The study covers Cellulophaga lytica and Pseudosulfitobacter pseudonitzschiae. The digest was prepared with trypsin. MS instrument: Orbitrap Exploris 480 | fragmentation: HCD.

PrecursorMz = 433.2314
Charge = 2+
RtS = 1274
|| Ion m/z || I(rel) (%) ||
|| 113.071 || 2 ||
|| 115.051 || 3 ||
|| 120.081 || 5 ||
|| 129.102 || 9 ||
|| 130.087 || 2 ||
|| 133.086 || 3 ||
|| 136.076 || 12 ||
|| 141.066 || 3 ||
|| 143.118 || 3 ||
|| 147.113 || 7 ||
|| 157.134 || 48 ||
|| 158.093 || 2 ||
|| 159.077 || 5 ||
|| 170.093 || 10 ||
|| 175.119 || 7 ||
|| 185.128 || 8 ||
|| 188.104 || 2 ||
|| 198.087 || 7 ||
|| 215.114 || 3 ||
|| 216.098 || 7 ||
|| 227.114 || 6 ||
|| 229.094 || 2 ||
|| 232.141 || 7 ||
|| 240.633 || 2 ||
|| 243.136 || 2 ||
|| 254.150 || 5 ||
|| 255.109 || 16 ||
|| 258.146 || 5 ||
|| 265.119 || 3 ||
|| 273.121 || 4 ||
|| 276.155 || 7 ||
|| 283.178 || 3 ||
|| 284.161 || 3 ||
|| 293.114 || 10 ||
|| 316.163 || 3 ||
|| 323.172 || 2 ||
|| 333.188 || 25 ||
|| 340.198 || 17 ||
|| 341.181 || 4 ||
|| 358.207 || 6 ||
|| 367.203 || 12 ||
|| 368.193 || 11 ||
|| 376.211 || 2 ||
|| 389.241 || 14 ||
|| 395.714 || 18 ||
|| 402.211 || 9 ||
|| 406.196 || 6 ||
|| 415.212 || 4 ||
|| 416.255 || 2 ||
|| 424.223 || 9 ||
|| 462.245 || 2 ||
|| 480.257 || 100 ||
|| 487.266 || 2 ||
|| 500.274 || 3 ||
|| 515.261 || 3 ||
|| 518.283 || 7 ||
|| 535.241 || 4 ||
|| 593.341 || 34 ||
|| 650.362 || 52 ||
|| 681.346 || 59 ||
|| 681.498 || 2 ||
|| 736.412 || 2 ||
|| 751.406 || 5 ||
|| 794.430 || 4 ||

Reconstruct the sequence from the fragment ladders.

The precursor is at m/z 433.2314, its charge is 2+, and its neutral mass is 864.448 Da.

y series read C-terminus first; origin at water plus a proton (19.018):
y1 175.119: +156.101 = R
y2 232.141: +57.022 = G
y3 333.188: +101.047 = T
y4 480.257: +147.069 = F
y5 593.341: +113.084 = L/I
y6 650.362: +57.021 = G
y7 751.406: +101.044 = T
Step from the last y ion to MH+: 114.05 = possibly N, or G + G

Stepping through the b ions from the N-terminus, beginning from a proton (1.007):
b 115.051: +114.044 = possibly N, or G + G
b 216.098: +101.047 = T
b 273.121: +57.023 = G

The steps fix {114.044}TGLFTGR, where a mass stands for residues that they leave open. Each L may be isoleucine.

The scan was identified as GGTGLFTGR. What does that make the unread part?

114.044 Da is GG, whose residues add up to 114.043.
Its calculated mass is 864.445 Da, and the precursor gives 864.448.

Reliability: confident
Fragment assignments: 115.051 = b2, 120.081 = immonium F, 141.066 = GT-H2O internal, 158.093 = y1-NH3, 159.077 = GT internal, 175.119 = y1, 188.104 = a3, 198.087 = b3-H2O, 215.114 = y2-NH3, 216.098 = b3, 232.141 = y2, 240.633 = y4(2+), 255.109 = b4-H2O, 273.121 = b4, 316.163 = y3-NH3, 333.188 = y3, 367.203 = y7-H2O(2+), 368.193 = b5-H2O, 376.211 = y7(2+), 395.714 = y8-H2O(2+), 424.223 = precursor-H2O(2+), 462.245 = y4-H2O, 480.257 = y4, 515.261 = b6-H2O, 593.341 = y5, 650.362 = y6, 751.406 = y7